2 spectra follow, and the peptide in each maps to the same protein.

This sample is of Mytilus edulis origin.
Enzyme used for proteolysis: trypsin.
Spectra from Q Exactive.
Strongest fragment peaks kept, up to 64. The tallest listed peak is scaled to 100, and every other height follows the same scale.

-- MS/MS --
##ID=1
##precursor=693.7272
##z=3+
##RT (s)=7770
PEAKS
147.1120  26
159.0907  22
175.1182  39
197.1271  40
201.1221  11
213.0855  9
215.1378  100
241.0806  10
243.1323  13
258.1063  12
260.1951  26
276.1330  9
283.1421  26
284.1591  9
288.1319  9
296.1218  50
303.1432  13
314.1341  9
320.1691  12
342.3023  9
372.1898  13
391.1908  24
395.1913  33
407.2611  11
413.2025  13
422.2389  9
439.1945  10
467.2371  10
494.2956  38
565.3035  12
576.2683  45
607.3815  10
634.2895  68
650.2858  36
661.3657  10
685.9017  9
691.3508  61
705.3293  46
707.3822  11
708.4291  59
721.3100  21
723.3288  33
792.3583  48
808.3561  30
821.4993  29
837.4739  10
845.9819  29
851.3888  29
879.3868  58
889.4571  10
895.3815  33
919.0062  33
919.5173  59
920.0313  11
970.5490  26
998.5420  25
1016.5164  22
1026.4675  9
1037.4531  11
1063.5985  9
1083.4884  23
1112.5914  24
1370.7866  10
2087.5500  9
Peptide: ELFYRPPINQLTLSFLK 99%
Annotated peaks: 147.1120 y1 +K; 260.1951 y2 +L; 407.2611 y3 +F; 494.2956 y4 +S; 607.3815 y5 +L; 708.4291 y6 +T; 821.4993 y7 +L; 1063.5985 y9 +NQ; 1370.7866 y12 +PPI; 685.9017 y12(2+); 919.0062 y15(2+) +FYR; 243.1323 b2 +EL; 372.1898 b3-H2O; 691.3508 b5-H2O; 395.1913 b6-NH3(2+); 998.5420 b8-H2O; 1112.5914 b9-H2O; 215.1378 a2; 422.2389 internal PPIN; 467.2371 internal FYR

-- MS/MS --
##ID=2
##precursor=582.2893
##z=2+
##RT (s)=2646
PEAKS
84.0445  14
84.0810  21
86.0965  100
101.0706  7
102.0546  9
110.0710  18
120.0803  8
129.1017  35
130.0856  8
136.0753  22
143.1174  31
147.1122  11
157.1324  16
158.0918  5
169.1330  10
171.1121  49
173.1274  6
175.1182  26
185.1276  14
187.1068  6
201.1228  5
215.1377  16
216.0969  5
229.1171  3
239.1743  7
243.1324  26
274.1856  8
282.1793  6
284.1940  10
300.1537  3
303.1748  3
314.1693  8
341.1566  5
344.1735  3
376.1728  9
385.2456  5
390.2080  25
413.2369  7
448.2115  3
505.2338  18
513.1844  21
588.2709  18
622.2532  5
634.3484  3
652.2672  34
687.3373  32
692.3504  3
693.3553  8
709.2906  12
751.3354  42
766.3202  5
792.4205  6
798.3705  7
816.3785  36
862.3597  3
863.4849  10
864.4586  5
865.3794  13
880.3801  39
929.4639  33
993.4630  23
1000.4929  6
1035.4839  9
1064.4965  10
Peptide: VALEVM(ox)DSQR 99%
Annotated peaks: 175.1182 y1 +R; 303.1748 y2 +Q; 390.2080 y3 +S; 505.2338 y4 +D; 652.2672 y5 +M(ox); 751.3354 y6 +V; 376.1728 y6(2+); 880.3801 y7 +E; 993.4630 y8 +L; 1064.4965 y9 +A; 171.1121 b2 +VA; 284.1940 b3 +L; 413.2369 b4 +E; 158.0918 y1-NH3; 588.2709 y5-CH4SO; 687.3373 y6-CH4SO; 344.1735 y6-CH4SO(2+); 816.3785 y7-CH4SO; 862.3597 y7-H2O; 929.4639 y8-CH4SO; 143.1174 a2; 385.2456 a4; 157.1324 internal AL-CO; 185.1276 internal AL; 201.1228 internal EV-CO; 215.1377 internal LE-CO; 216.0969 internal SQ; 229.1171 internal EV; 243.1324 internal LE; 314.1693 internal ALE; 84.0445 immonium E-H2O; 86.0965 immonium L/I; 101.0706 immonium Q; 102.0546 immonium E

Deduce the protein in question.
Adenylate cyclase type 9 (MEDL_18127, A0A8S3RER8).

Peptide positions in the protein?
VALEVMDSQR (274-283), ELFYRPPINQLTLSFLK (651-667).

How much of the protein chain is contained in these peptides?
Together they cover 27 out of 1132 residues (2%).